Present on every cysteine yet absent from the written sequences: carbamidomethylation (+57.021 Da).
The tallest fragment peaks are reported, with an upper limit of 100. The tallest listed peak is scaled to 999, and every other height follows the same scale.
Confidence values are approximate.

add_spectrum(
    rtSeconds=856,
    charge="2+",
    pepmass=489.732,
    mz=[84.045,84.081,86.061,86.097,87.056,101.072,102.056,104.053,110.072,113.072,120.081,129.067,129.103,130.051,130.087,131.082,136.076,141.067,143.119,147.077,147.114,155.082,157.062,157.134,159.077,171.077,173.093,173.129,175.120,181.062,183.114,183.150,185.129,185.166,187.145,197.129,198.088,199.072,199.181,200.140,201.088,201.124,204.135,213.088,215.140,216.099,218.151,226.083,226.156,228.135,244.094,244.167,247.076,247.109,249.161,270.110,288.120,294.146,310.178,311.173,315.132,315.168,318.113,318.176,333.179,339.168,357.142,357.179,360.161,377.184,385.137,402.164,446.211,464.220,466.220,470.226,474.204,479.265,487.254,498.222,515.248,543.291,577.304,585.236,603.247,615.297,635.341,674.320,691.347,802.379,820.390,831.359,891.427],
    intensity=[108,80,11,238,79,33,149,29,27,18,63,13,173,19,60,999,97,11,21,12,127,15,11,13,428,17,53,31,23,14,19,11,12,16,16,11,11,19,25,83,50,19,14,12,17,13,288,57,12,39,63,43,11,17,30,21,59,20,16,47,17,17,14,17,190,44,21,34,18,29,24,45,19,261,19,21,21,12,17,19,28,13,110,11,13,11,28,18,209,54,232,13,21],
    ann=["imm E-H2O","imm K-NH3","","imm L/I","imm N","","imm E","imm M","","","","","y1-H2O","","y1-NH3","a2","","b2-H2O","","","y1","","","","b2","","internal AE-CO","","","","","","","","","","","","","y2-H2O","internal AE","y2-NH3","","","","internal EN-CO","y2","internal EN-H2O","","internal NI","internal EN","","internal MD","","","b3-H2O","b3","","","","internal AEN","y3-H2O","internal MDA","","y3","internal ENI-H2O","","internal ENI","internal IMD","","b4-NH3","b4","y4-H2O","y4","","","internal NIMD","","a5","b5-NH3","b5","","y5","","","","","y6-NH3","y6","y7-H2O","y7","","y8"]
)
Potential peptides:
1. SAENIMDAK	99%
PTMs: none
Molecular formula: C39H67N11O16S
Explained intensity: 82%
Backbone bonds with an ion: 8 of 8
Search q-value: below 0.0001
Precursor neutral mass: 977.449 Da
Stretches of unproven order: none

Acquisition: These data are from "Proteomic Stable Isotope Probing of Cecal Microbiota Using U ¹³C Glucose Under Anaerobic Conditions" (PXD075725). Experimental condition: organism: mouse cecal microbiota; treatment: 100% U-13C glucose labelling; medium: deoxygenated M9 medium with 0.3 g/L sodium thioglycolate; setting: anaerobic incubation. Digestion was done with trypsin. Spectra were acquired by HCD fragmentation; the instrument was Orbitrap Fusion Lumos.